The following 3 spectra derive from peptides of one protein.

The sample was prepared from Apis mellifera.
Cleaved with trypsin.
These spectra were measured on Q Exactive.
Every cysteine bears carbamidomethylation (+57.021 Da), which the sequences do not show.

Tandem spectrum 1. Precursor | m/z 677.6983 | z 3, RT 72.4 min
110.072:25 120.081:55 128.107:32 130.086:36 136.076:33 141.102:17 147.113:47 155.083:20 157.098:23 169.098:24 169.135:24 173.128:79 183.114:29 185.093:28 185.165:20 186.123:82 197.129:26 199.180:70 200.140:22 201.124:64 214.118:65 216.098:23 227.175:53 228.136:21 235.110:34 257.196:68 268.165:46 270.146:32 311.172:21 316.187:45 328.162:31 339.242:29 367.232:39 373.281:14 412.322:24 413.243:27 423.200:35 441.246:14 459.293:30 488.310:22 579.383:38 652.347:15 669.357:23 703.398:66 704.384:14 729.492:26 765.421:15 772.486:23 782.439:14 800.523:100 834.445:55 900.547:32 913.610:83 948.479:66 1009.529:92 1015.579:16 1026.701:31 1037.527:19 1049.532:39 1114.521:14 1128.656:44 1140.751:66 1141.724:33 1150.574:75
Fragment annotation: 130.086: y1-NH3 | 147.113: y1 | 173.128: a2 | 183.114: b2-H2O | 201.124: b2 | 268.165: internal PGL | 270.146: b3-H2O | 367.232: internal PGLV | 373.281: y3 | 488.310: y4 | 669.357: b7 | 703.398: y6 | 765.421: b8-NH3 | 782.439: b8 | 834.445: y7 | 948.479: y8 | 1049.532: y9 | 1150.574: y10
Suggested sequence: VTSINPGLVTTNMTNDLIK, 99%

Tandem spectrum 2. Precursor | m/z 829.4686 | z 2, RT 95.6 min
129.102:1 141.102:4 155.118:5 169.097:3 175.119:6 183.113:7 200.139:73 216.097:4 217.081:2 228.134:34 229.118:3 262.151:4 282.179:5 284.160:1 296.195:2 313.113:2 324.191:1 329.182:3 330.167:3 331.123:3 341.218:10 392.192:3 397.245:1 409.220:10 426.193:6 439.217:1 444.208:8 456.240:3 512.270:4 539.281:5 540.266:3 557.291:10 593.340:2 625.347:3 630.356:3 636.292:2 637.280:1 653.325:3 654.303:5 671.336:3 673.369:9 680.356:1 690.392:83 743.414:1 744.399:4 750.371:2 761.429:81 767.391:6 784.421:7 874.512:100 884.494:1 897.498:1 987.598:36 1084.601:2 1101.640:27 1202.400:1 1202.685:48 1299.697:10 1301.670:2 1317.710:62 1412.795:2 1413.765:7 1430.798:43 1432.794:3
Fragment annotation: 141.102: internal AP-CO | 169.097: internal AP | 175.119: y1 | 200.139: a2 | 216.097: internal TN | 217.081: internal DT | 228.134: b2 | 229.118: internal LD | 262.151: y2 | 282.179: internal LAP | 313.113: internal DTN-H2O | 324.191: b3-NH3 | 329.182: internal TNL | 330.167: internal LDT | 331.123: internal DTN | 341.218: b3 | 392.192: y3-NH3 | 409.220: y3 | 439.217: b4-NH3 | 444.208: internal LDTN | 456.240: b4 | 539.281: b5-H2O | 540.266: b5-NH3 | 557.291: b5 | 593.340: y5 | 653.325: b6-H2O | 654.303: b6-NH3 | 671.336: b6 | 673.369: y6-NH3 | 690.392: y6 | 743.414: y7-H2O | 744.399: y7-NH3 | 761.429: y7 | 767.391: b7-NH3 | 784.421: b7 | 874.512: y8 | 897.498: b8 | 987.598: y9 | 1101.640: y10 | 1202.685: y11 | 1299.697: y12-H2O | 1317.710: y12 | 1412.795: y13-H2O | 1413.765: y13-NH3 | 1430.798: y13
Suggested sequence: NILDTNLLAPAIFSR, 99%

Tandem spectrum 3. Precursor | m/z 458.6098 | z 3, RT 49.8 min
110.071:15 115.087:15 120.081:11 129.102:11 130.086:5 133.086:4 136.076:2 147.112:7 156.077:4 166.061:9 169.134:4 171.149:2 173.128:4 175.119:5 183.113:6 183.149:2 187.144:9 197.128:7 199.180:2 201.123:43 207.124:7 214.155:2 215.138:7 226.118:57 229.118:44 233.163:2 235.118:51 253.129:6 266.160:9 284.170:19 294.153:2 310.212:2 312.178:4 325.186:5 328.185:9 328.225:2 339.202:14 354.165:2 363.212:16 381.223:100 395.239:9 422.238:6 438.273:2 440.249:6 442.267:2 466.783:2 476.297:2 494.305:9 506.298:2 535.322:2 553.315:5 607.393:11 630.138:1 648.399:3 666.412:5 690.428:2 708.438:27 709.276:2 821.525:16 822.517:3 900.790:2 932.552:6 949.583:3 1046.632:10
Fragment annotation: 110.071: immonium H | 129.102: y1-H2O | 130.086: y1-NH3 | 147.112: y1 | 169.134: internal VP-CO | 187.144: internal IT-CO | 197.128: internal VP | 201.123: a2 | 207.124: internal PH-CO | 215.138: internal IT | 226.118: internal PQ | 229.118: b2 | 235.118: internal PH | 266.160: y2-H2O | 284.170: y2 | 310.212: internal ITL-H2O | 325.186: internal VPQ | 328.185: b3 | 328.225: internal ITL | 339.202: internal PQI | 363.212: y3-H2O | 381.223: y3 | 438.273: internal VPQI | 440.249: internal PQIT | 466.783: y8-NH3++ | 476.297: y4-H2O | 494.305: y4 | 607.393: y5 | 666.412: internal PQITLI | 690.428: y6-H2O | 708.438: y6 | 821.525: y7 | 932.552: y8-NH3 | 949.583: y8 | 1046.632: y9
Suggested sequence: VEVPQITLIPHK, 99%

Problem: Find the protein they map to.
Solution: Farnesol dehydrogenase (724721, A0A7M7G1U9).

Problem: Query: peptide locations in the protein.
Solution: NILDTNLLAPAIFSR (108-122), VTSINPGLVTTNMTNDLIK (185-203), VEVPQITLIPHK (234-245).

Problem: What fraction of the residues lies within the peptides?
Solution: 46 out of 252 residues (18%).